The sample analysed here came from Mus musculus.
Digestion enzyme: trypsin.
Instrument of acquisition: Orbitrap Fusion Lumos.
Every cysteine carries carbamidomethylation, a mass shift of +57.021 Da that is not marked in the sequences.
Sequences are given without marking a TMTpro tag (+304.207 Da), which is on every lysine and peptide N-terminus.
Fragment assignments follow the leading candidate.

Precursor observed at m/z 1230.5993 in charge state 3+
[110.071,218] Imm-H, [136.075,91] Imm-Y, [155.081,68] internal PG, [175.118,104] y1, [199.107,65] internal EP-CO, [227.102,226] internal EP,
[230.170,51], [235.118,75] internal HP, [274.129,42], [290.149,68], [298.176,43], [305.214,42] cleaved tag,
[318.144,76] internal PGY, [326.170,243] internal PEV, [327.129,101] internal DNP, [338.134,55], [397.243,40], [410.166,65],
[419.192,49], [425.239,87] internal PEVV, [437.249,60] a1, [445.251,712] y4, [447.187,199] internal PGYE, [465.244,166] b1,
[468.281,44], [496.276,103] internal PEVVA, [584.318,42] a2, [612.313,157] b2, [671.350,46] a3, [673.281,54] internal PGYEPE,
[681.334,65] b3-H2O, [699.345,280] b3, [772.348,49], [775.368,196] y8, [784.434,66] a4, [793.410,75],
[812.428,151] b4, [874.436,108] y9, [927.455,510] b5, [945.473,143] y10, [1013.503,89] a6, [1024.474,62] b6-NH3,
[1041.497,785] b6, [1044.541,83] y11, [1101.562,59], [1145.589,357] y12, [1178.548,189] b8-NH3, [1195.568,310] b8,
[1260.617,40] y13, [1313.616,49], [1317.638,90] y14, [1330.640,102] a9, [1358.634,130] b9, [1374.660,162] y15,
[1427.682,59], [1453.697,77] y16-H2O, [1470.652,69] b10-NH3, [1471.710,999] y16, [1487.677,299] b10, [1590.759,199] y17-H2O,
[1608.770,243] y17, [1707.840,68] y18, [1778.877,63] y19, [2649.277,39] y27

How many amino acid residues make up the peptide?
Residue count: 33.

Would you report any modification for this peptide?
No reportable modification.

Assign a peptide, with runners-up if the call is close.
1) CFSIDNPGYEPEVVAVHPGGDTVAVGGTDGNVR [0.99]

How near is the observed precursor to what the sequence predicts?
The error is +0.2 ppm, given a calculated m/z of 1230.5990.

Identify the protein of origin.
WD repeat-containing protein 1 (Wdr1, O88342), residues 438 to 470.

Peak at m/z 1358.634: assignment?
What appears at m/z 1358.634 is b9, namely the first 9 residues (CFSIDNPGY), charge 1+.

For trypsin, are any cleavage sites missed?
No site was missed.